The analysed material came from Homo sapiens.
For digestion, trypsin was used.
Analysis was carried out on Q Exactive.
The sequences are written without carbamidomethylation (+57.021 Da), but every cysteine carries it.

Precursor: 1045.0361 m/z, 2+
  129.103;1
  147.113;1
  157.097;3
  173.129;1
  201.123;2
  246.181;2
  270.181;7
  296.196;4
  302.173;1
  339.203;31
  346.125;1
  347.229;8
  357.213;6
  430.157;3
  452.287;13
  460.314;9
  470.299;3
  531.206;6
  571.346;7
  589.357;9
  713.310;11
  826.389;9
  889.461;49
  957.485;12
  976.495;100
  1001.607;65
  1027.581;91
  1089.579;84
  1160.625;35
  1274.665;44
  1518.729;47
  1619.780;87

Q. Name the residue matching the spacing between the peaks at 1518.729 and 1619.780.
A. With a residue mass of 101.048, threonine (T) matches the gap of 101.051.

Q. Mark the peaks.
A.
y9+: 976.495
y15+: 1619.780
y10+: 1089.579
y8+: 889.461
y14+: 1518.729
y12+: 1274.665
y11+: 1160.625
b3-H2O+: 339.203
b4-H2O+: 452.287
y5+: 589.357
y4+: 460.314
y3+: 347.229
b5+: 571.346
b2+: 270.181
b3+: 357.213
int(DENA): 430.157
b1+: 157.097
b4+: 470.299
y2+: 246.181
int(IS): 201.123
y1+: 147.113
int(SLT): 302.173
a1+: 129.103
int(IS-CO): 173.129
int(TDE): 346.125

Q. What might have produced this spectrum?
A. [+43.0058]-LISLTDENALSGNEELTVK
Confidence: good

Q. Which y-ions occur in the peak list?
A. y1, y2, y3, y4, y5, y8, y9, y10, y11, y12, y14 and y15.

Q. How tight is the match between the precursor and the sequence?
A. Theoretical m/z 1045.0366; mass error -0.5 ppm.

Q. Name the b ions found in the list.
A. b1, b2, b3, b4 and b5.